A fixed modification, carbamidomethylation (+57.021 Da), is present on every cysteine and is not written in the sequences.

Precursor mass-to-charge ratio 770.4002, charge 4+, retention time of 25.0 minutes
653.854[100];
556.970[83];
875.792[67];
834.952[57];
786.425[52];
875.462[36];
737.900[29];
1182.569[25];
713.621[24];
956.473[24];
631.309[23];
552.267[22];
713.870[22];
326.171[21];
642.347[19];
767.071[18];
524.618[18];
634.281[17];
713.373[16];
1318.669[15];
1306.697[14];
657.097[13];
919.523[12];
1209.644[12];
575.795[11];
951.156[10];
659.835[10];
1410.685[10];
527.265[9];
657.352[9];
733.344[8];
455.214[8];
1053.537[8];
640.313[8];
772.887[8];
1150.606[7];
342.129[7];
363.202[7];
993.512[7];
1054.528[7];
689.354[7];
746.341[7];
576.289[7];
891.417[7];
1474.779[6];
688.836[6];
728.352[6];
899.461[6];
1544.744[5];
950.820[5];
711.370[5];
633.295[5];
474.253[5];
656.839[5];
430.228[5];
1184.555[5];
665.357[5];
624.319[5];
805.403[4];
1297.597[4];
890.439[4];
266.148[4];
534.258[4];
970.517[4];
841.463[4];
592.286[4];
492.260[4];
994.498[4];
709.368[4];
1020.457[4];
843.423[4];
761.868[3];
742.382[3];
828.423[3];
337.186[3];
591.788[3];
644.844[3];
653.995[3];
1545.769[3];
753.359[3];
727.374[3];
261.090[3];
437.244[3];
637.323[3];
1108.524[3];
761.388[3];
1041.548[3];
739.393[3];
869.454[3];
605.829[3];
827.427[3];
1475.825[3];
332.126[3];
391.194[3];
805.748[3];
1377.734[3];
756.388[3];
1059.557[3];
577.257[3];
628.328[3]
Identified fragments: 474.253 [y4], 642.347 [y6 +PA], 841.463 [y8 +AK], 970.517 [y9 +E], 1041.548 [y10 +A], 1209.644 [y12 +PA], 1306.697 [y13 +P], 653.854 [y13^2], 1377.734 [y14 +A], 1474.779 [y15 +P], 737.900 [y15^2], 492.260 [y15^3], 786.425 [y16^2 +P], 524.618 [y16^3], 834.952 [y17^2 +P], 556.970 [y17^3], 899.461 [y18^2 +E], 767.071 [y22^3], 805.403 [y23^3 +D], 875.462 [y25^3 +PL], 950.820 [y27^3 +PE], 713.373 [y27^4], 326.171 [b3 +LDP], 455.214 [b4 +E], 552.267 [b5 +P], 665.357 [b6 +L], 1410.685 [b12], 644.844 [y13-H2O^2], 534.258 [b5-H2O], 266.148 [internal PPA], 337.186 [internal APPA], 342.129 [internal DPE], 363.202 [internal PPPA], 631.309 [internal PKEFE], 713.621 [y27^4 13C], 713.870 [y27^4 13C2], 875.792 [y25^3 13C], 951.156 [y27^3 13C]
Candidate: LDPEPLDPKEFEPPPAPPAAEAKPAPETK, secure
Modifications: none
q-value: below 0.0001
Protein match: OB-fold nucleic acid binding domain protein (MXAN_2808, Q1D8J8)
Organism: Myxococcus xanthus
Neutral mass: 3077.572 Da
Residues the ladder does not order: L1-D2, P8-F11, P18-A19, A22-K23, P24-A25, P26-K29

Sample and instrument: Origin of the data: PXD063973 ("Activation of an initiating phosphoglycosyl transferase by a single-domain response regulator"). organism=Myxococcus xanthus DK 1622. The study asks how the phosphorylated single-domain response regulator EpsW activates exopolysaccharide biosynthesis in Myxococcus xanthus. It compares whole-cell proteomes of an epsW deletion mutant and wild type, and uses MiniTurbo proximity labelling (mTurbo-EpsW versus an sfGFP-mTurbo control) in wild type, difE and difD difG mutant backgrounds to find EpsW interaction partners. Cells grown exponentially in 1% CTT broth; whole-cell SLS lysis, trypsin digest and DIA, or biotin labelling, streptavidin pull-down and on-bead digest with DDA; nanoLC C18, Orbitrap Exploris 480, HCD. Conditions of this sample: strain: DK1622 background; material: cells. The digest was prepared with trypsin. Setup: Orbitrap Exploris 480, HCD.